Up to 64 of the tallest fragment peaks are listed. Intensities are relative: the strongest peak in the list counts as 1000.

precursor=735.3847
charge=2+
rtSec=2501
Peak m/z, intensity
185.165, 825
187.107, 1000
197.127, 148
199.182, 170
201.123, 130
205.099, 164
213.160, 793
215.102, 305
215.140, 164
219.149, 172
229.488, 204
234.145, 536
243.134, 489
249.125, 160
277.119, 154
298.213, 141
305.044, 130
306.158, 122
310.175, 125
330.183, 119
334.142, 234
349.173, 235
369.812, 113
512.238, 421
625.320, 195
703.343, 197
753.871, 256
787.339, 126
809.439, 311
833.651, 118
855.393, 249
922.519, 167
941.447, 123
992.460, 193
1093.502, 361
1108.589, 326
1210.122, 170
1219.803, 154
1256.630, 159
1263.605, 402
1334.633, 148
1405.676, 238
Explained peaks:
187.107	a2
234.145	y2
512.238	y4
1108.589	y10
809.439	y7
215.102	b2
349.173	y3
334.142	FGE internal
625.320	y5
922.519	y8
298.213	LAL internal
Proposed peptide: DVFGELALLYN(deam)SK
Estimated confidence: 99%
Other candidates: -
Modifications: deamidation on N11
Error: +6.7 ppm
Share of listed intensity explained: 35%
Backbone bonds with an ion: 8 of 12
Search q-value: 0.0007
Measured neutral mass: 1468.755 Da
Order not fixed by the main ion series: D1-V2, G4-E5, A7-L8, S12-K13

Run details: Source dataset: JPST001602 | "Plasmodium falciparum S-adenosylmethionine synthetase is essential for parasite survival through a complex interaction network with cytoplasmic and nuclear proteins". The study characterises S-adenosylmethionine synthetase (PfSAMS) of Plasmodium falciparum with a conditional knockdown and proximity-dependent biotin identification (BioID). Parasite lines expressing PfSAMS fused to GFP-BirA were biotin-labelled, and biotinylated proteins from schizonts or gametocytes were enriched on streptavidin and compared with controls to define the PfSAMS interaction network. Conditions of this sample: organism: Plasmodium falciparum; strain: NF54; extract: streptavidin pull-down of biotinylated proteins; method: nanoLC-MS/MS Orbitrap Exploris 480 DDA positive mode. Enzymatic digestion was performed using trypsin. The fragments were produced by HCD.